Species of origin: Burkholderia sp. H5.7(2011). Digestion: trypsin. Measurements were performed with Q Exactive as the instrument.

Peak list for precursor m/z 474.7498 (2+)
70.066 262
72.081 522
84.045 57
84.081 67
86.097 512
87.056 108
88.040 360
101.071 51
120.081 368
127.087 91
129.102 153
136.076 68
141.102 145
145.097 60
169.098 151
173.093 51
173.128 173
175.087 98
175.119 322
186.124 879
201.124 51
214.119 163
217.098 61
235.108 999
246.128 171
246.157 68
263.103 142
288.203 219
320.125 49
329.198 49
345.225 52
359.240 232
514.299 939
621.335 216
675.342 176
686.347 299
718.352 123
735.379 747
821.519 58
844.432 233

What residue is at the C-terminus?
That is arginine (R).

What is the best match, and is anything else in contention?
NVNFDLAR [98%]

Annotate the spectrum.
imm V at 72.081 | imm L/I at 86.097 | a1 at 87.056 | imm D at 88.040 | imm F at 120.081 | y1 at 175.119 | a2 at 186.124 | b2 at 214.119 | int FD-CO at 235.108 | y2 at 246.157 | int FD at 263.103 | y3 at 359.240 | y5 at 621.335 | y6-NH3 at 718.352 | y6 at 735.379

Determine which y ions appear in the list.
y1, y2, y3, y5 and y6.

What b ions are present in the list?
b2.